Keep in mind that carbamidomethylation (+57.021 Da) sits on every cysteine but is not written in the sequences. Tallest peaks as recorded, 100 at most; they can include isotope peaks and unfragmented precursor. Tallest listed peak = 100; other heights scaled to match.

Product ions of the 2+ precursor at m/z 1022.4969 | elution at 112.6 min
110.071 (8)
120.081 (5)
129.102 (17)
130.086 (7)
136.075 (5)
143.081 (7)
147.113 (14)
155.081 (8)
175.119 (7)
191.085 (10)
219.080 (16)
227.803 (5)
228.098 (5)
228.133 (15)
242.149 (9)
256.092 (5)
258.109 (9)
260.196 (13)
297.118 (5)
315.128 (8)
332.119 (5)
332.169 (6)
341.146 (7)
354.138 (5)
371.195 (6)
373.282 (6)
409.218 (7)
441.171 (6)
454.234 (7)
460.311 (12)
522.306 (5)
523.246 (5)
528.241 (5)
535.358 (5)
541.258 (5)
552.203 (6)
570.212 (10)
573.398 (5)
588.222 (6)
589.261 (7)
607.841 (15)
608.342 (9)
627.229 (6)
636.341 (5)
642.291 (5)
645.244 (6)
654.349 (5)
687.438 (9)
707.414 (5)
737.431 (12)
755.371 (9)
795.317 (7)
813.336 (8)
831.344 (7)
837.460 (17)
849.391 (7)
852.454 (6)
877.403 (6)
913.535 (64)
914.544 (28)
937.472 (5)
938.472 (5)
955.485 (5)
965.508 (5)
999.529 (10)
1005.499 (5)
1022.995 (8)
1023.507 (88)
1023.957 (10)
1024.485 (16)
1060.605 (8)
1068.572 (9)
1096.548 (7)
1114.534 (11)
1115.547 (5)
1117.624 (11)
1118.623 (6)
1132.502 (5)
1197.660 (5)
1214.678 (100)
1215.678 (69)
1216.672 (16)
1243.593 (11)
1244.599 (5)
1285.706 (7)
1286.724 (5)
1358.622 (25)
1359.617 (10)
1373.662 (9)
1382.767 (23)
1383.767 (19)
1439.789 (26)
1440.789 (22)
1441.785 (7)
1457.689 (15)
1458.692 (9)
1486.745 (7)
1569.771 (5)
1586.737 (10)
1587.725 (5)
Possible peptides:
  LNMEAINYMAADGDFKIK: strong, 90%
Chemical formula: C90H142N22O28S2
Calculated mass: 2042.9805 Da
Explained intensity: 7%
Order not fixed by the main ion series: L1-N2, M3-D12, G13-D14, F15-K16
Identified fragments: 147.113 y1, 260.196 y2, 535.358 y4, 707.414 y6, 228.133 b2, 129.102 y1-H2O, 130.086 y1-NH3, 120.081 imm(F), 136.075 imm(Y)
Further peaks fit a co-eluting peptide: GSSTGSEGPAPGFPENLSLLK (2+), giving 373.282 y3, 460.311 y4, 573.398 y5, 687.438 y6, 831.344 b10, 913.535 y8, 1060.605 y9, 1117.624 y10, 1214.678 y11, 1285.706 y12, 1382.767 y13, 1439.789 y14

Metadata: Taxonomy: Mus musculus. The proteins underwent trypsin digestion. MS instrument: Orbitrap Exploris 480 | fragmentation: HCD.